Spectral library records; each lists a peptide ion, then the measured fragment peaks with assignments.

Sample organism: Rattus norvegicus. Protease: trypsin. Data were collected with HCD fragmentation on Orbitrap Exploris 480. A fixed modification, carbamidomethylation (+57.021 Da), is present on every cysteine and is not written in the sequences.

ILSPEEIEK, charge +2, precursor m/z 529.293
110.767; 4.2
120.081; 10.0
120.707; 3.9
129.102; 9.2 y1-H2O
136.075; 6.8
199.180; 39.0 a2
227.177; 23.1 b2
251.110; 4.3
314.210; 5.4 b3
356.146; 14.7 PEE internal
369.227; 4.1
372.069; 4.6
372.183; 4.5
372.694; 10.5 y6^2+
389.240; 9.3 y3
407.202; 4.7 y7-H2O^2+
415.179; 4.3
422.009; 5.0
425.175; 6.2
443.180; 20.5 SPEE internal
469.235; 4.8
500.275; 4.7 y4-H2O
518.282; 8.0 y4
556.263; 15.2
647.327; 13.3 y5
685.303; 11.3
744.378; 48.1 y6
813.404; 4.8 y7-H2O
828.539; 4.7
831.409; 100.0 y7
841.408; 7.3
944.502; 23.4 y8
977.467; 4.6
Est. probability: 99%

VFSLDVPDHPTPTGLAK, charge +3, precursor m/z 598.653
110.071; 16.4 imm H
119.081; 8.6
120.081; 100.0 imm F
129.102; 14.6 y1-H2O
130.086; 7.9 y1-NH3
136.076; 10.7
147.113; 13.2 y1
159.112; 7.4
173.128; 17.9
175.119; 5.5
176.106; 11.3
193.098; 7.3
201.123; 9.7 y2-NH3
218.150; 11.3 y2
219.149; 44.8 a2
221.129; 8.6
243.095; 5.4
247.144; 14.5 b2
258.143; 6.3
316.150; 27.1 SLD internal
350.147; 8.5 PDH internal
376.216; 8.9
461.264; 6.8 y9^2+
463.217; 7.5 FSLD internal
539.284; 13.5
554.243; 5.9
559.931; 5.9
567.301; 44.2 y11^2+
586.355; 14.1 y6
616.833; 13.7 y12^2+
652.642; 7.8
655.285; 5.6
657.311; 7.7
674.349; 7.3 y13^2+
676.342; 8.6
677.331; 6.1
689.336; 12.9
702.344; 7.3
710.859; 10.0
730.885; 7.7 y14^2+
736.360; 5.6
742.867; 14.1
754.859; 9.4
755.357; 10.4
756.371; 7.7
774.412; 20.7 y15^2+
774.904; 26.8
784.456; 47.2 y8
790.392; 6.2
804.399; 9.1
813.436; 7.1
838.913; 5.7
847.916; 13.2
896.537; 8.8
911.427; 7.6
916.459; 6.1
921.510; 8.2 y9
927.440; 10.1
927.922; 9.8
975.483; 7.0
987.485; 8.5
1009.490; 6.8
1111.573; 8.6
1133.590; 49.4 y11
Est. probability: 99%